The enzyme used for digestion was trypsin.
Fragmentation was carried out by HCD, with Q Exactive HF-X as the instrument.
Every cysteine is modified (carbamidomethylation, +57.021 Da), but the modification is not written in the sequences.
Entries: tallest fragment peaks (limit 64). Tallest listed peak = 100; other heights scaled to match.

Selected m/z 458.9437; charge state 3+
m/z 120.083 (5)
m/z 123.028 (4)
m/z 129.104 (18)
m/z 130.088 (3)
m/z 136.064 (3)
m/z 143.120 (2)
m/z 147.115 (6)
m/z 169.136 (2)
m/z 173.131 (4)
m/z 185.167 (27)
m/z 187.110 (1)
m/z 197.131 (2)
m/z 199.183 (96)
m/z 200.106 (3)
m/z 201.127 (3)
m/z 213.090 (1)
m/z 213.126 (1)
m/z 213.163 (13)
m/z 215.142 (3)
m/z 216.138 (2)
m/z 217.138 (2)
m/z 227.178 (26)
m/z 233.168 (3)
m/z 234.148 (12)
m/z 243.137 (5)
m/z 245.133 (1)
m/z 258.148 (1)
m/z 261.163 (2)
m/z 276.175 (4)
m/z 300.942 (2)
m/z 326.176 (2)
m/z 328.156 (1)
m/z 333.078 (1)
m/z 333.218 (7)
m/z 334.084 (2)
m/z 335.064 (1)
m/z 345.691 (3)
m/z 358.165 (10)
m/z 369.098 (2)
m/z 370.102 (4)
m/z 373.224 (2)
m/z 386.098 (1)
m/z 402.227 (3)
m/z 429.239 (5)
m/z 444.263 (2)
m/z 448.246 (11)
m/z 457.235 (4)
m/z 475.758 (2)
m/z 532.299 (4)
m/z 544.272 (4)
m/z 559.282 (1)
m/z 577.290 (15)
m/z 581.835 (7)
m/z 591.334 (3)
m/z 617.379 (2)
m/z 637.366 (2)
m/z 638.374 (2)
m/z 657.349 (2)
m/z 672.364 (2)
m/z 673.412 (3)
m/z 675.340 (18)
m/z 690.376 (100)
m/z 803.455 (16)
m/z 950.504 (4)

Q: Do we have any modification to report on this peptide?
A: Modifications to report: none.

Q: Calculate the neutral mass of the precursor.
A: 1373.809 Da, found by subtracting 1.00728 from the m/z and multiplying the difference by 3.

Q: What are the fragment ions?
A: 147.115 is y1, 675.340 is y6, 402.227 is y7^2, 950.504 is y8, 475.758 is y8^2, 532.299 is y9^2, 581.835 is y10^2, 638.374 is y11^2, 213.163 is b2, 129.104 is y1-H2O, 130.088 is y1-NH3, 258.148 is y2-H2O, 185.167 is a2, 120.083 is immonium F

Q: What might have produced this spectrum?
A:
  VIVLFKPSSQEK [99%]

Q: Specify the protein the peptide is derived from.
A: Ribosome assembly RNA-binding protein YhbY (yhbY, A0AAW9K685, Carnobacterium maltaromaticum), residues 81 to 92.